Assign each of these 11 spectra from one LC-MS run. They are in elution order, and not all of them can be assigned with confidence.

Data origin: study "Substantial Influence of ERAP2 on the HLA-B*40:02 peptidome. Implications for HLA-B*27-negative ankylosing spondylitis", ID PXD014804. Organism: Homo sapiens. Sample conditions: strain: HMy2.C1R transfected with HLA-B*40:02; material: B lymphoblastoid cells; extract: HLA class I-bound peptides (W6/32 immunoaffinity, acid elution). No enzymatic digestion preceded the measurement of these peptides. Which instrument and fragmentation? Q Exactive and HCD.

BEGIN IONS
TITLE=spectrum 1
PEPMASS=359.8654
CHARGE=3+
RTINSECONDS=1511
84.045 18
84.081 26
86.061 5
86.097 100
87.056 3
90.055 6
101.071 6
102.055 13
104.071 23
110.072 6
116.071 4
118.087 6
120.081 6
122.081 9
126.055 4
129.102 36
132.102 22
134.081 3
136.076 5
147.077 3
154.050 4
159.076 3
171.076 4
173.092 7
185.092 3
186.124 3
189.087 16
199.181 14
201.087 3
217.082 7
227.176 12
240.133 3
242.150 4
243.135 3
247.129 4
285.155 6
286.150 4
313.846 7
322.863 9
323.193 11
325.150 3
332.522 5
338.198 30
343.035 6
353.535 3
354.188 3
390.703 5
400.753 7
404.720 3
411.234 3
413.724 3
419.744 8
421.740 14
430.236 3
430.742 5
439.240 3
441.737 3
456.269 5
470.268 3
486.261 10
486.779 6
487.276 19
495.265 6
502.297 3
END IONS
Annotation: nothing assigned
Peptide: no peptide assigned

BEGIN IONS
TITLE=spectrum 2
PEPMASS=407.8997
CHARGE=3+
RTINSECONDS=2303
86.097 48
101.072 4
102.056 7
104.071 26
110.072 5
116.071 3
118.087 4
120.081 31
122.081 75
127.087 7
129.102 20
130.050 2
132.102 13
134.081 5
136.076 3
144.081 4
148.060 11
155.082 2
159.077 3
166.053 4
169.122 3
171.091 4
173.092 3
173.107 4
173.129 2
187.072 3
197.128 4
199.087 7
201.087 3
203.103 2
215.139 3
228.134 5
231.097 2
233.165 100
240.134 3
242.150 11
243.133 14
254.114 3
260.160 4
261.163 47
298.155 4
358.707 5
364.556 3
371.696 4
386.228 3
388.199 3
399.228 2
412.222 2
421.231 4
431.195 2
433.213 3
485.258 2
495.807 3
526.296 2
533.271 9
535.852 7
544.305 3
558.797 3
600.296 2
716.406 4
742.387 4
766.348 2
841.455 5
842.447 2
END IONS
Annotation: nothing assigned
Peptide: none found

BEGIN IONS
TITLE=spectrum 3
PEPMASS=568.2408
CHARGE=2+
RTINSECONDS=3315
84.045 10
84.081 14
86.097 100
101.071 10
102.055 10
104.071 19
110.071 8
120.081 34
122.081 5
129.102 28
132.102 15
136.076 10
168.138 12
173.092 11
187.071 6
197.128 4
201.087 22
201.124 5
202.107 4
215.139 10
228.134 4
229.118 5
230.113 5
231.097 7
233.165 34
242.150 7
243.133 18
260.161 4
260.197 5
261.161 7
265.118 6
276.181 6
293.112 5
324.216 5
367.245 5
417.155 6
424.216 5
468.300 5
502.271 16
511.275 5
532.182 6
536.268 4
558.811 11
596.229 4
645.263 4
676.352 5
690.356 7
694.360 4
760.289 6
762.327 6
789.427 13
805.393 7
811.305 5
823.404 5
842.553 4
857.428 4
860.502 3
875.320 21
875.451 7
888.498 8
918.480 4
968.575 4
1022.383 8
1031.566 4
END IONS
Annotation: 417.16 is y3 +HNM(ox); 532.18 is y4 +D; 645.26 is y5 +I; 760.29 is y6 +D; 875.32 is y7 +D; 1022.38 is y8 +F; 261.16 is b2 +LF; 102.06 is y1-CH4SO; 233.17 is a2; 86.10 is imm. L/I; 110.07 is imm. H; 120.08 is imm. F
Peptide: LFDDIDHNM(ox)
Reliability: confident
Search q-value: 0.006

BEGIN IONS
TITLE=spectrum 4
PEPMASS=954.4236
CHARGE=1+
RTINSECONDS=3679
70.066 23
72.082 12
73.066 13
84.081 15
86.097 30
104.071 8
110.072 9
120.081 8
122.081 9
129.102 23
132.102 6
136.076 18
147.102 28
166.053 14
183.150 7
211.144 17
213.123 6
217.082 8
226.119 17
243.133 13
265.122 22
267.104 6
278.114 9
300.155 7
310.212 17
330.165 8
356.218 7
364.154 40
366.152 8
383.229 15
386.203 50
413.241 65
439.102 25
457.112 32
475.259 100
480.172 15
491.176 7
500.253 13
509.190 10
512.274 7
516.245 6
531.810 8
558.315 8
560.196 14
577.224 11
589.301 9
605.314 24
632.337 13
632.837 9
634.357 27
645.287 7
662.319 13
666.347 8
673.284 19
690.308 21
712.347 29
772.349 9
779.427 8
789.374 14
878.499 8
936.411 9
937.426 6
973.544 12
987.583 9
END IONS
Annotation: 166.05 is y1 +M(ox); 265.12 is y2 +V; 475.26 is y4 +PL; 589.30 is y5 +N; 480.17 is b4; 577.22 is b5 +P; 690.31 is b6 +L; 789.37 is b7 +V; 560.20 is b5-NH3; 673.28 is b6-NH3; 772.35 is b7-NH3; 936.41 is parent-H2O; 310.21 is internal PLV; 70.07 is imm. P; 72.08 is imm. V; 86.10 is imm. L/I; 136.08 is imm. Y
Peptide: SDYNPLVM(ox)
Reliability: probable
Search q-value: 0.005

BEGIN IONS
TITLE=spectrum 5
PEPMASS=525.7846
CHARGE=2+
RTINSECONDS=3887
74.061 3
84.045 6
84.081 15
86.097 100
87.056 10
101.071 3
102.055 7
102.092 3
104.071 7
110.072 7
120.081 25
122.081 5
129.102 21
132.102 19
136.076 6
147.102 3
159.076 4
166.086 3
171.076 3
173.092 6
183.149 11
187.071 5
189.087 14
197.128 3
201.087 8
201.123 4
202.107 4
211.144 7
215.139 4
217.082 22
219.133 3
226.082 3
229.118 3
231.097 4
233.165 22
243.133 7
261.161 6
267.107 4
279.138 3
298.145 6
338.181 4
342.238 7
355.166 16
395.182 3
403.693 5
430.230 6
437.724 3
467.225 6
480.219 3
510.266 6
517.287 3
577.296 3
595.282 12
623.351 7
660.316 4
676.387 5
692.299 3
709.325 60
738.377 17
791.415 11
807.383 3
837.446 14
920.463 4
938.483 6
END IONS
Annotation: 132.10 is y1 +L; 342.24 is y3 +PL; 267.11 is b2 +HE; 467.23 is b4 +SL; 595.28 is b5 +Q; 298.15 is b5++; 709.33 is b6 +N; 355.17 is b6++; 403.69 is b7++ +P; 692.30 is b6-NH3; 395.18 is b7-NH3++; 183.15 is internal PL-CO; 189.09 is internal ES-CO; 201.12 is internal SL; 211.14 is internal PL; 217.08 is internal ES; 84.05 is imm. E-H2O; 86.10 is imm. L/I; 87.06 is imm. N; 101.07 is imm. Q; 102.06 is imm. E; 110.07 is imm. H
Peptide: HESLQNPLL
Reliability: probable
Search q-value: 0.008

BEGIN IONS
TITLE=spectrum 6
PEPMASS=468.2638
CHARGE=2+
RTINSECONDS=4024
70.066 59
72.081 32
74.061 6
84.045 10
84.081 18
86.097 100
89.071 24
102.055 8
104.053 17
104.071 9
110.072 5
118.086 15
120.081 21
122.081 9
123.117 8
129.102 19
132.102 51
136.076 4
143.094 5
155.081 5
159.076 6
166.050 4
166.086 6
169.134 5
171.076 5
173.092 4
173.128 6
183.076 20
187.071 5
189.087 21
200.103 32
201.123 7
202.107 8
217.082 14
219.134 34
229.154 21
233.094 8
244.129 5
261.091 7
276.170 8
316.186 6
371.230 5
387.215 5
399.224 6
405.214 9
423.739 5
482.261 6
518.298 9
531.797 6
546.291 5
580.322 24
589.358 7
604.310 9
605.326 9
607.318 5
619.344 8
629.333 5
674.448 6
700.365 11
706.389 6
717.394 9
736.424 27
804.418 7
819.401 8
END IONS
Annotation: 132.10 is y1 +L; 219.13 is y2 +S; 589.36 is y5 +KEI; 736.42 is y6 +F; 200.10 is b2 +AQ; 604.31 is b5 +FKE; 717.39 is b6 +I; 804.42 is b7 +S; 201.12 is y2-H2O; 423.74 is y7-H2O++; 183.08 is b2-NH3; 700.37 is b6-NH3; 276.17 is internal FK; 371.23 is internal KEI; 405.21 is internal FKE; 518.30 is internal FKEI; 84.05 is imm. E-H2O; 84.08 is imm. K-NH3; 86.10 is imm. L/I; 102.06 is imm. E; 120.08 is imm. F
Peptide: AQFKEISL
Reliability: likely

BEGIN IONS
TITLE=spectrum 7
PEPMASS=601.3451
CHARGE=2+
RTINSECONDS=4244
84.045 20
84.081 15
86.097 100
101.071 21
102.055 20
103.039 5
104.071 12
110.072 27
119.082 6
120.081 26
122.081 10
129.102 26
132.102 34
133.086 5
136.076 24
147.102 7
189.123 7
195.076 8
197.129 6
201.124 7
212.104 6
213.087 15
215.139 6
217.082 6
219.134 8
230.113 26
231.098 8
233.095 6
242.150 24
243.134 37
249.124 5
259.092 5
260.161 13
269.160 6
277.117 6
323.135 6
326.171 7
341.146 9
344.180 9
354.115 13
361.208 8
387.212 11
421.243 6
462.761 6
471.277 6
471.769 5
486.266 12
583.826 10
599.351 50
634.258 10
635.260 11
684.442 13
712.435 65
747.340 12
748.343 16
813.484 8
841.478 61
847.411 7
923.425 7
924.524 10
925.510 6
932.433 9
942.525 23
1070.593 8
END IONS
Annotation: 132.10 is y1 +L; 260.16 is y2 +Q; 361.21 is y3 +T; 486.27 is b4; 599.35 is b5 +L; 712.44 is b6 +I; 841.48 is b7 +E; 421.24 is b7++; 942.53 is b8 +T; 471.77 is b8++; 1070.59 is b9 +Q; 242.15 is y2-H2O; 243.13 is y2-NH3; 344.18 is y3-NH3; 924.52 is b8-H2O; 462.76 is b8-H2O++; 684.44 is a6; 813.48 is a7; 201.12 is internal TV; 212.10 is internal TQ-H2O; 213.09 is internal ET-H2O; 230.11 is internal TQ; 231.10 is internal ET; 84.05 is imm. E-H2O; 86.10 is imm. L/I; 101.07 is imm. Q; 102.06 is imm. E
Peptide: RETVLIETQL
Reliability: probable
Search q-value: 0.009

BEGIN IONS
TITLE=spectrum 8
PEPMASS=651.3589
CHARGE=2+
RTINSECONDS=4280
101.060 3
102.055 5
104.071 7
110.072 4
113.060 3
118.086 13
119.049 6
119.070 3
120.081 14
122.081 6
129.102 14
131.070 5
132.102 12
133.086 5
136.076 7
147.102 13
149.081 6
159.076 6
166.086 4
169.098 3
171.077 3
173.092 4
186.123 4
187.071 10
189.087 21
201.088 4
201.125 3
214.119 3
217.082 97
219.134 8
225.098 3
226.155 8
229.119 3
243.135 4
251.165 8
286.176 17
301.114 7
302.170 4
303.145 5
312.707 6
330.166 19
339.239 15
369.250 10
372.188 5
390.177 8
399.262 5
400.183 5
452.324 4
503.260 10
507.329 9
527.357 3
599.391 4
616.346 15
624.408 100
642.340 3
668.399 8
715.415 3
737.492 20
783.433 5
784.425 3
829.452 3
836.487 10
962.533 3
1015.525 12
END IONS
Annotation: nothing assigned
Peptide: unassigned

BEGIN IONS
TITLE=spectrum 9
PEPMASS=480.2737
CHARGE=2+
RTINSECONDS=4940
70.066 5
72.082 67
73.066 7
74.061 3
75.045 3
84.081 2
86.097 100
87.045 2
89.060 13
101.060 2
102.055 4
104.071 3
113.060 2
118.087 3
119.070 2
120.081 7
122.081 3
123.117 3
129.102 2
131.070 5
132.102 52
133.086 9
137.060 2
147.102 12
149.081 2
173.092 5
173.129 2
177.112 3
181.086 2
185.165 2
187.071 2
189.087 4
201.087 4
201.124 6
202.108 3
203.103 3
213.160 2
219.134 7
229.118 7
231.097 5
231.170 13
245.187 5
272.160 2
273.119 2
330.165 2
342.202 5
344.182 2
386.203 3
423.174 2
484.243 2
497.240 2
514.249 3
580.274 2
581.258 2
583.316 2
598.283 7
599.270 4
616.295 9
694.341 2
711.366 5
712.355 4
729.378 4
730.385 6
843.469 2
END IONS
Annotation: nothing assigned
Peptide: unknown

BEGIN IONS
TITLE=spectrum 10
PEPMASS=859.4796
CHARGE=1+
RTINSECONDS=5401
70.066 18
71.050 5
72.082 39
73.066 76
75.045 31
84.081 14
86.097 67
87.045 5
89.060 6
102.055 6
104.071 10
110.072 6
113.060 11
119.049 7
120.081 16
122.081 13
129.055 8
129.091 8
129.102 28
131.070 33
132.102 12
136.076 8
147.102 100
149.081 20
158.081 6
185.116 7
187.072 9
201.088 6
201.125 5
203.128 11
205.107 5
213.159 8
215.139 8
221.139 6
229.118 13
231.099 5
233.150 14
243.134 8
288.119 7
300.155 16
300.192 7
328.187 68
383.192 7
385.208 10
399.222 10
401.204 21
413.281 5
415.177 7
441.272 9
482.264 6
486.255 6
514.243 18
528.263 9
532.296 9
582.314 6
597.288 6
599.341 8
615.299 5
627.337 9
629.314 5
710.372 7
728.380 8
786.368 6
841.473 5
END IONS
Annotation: 132.10 is y1 +L; 233.15 is y2 +T; 532.30 is y5 +LGE; 229.12 is b2 +ID; 328.19 is b3 +V; 441.27 is b4 +L; 627.34 is b6 +GE; 728.38 is b7 +T; 215.14 is y2-H2O; 401.20 is y4-H2O; 710.37 is b7-H2O; 201.13 is a2; 300.19 is a3; 599.34 is a6; 841.47 is parent-H2O; 288.12 is internal GET; 300.16 is internal LGE; 385.21 is internal DVLG; 399.22 is internal VLGE; 72.08 is imm. V; 86.10 is imm. L/I; 102.06 is imm. E
Peptide: IDVLGETL
Reliability: likely
Other contenders: LVDALDTL - unlikely
The evidence is split between these peptides.

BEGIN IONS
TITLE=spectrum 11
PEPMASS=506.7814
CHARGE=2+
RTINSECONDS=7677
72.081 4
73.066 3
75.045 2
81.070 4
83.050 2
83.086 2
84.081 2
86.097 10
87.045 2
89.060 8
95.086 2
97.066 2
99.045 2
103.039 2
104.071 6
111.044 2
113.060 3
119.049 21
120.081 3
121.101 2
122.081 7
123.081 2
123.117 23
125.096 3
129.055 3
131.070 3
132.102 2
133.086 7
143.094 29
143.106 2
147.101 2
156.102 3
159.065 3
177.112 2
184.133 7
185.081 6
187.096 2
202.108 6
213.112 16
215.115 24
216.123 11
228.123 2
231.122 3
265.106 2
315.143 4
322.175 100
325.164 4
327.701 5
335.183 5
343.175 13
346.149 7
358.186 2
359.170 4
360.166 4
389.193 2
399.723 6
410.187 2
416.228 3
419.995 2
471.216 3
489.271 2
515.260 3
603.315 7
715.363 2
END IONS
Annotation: nothing assigned
Peptide: none found